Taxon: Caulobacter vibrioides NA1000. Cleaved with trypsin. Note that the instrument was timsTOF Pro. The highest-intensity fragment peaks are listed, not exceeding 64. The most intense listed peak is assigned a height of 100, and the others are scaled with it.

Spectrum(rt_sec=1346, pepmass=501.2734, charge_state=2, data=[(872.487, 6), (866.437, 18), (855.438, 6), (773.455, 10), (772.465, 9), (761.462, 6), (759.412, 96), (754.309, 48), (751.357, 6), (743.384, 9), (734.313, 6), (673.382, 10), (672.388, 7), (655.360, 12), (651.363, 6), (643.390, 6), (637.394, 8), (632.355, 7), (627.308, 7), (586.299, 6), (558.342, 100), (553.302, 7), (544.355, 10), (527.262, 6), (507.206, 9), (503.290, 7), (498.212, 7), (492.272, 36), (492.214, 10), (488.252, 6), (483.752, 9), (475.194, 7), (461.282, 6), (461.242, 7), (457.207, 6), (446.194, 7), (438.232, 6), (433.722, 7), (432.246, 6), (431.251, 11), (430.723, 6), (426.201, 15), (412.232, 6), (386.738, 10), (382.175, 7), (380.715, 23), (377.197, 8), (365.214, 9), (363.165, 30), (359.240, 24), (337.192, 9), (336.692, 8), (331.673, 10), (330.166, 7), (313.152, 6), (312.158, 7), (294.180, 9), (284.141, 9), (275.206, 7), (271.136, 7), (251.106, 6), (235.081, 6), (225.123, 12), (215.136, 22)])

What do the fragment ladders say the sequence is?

The precursor at m/z 501.2734 with charge 2+ has a neutral mass of 1000.532 Da.

The y series is read from the C-terminus and starts from water plus a proton (19.018):
y2 275.206: +256.188 = perhaps K + K
y3 461.282: +186.076 = W
y4 558.342: +97.060 = P
y5 672.388: +114.046 = N
y6 759.412: +87.024 = S
y7 872.487: +113.075 = L/I
Delta mass, final y ion to intact peptide (MH+): 129.05 = E

b-ion series, N-terminus onward, starting at 1.007 (a proton):
b(n) 330.166: +329.159 = residues left unassigned
b(n) 855.438: +525.272 = residues left unassigned
From the last b ion up to MH+ less water: 128.09 = K

Across the two ladders, b 855.438 to the complement of y 275.206: 128.10 = K

Record: peptide ELSNPWKK, matched; mass 1000.534 Da, calculated. The steps do not tell L from I, so the letters chosen there are not shown by the ladders.

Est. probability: 99%
Explained peaks: {"215.14": "a2", "225.12": "b2-H2O", "275.21": "y2", "284.14": "int. PW", "312.16": "b3-H2O", "330.17": "b3", "336.69": "y5++", "412.23": "int. PWK", "426.20": "b4-H2O", "461.28": "y3", "492.27": "precursor-H2O++", "558.34": "y4", "655.36": "y5-NH3", "672.39": "y5", "759.41": "y6", "855.44": "b7", "872.49": "y7"}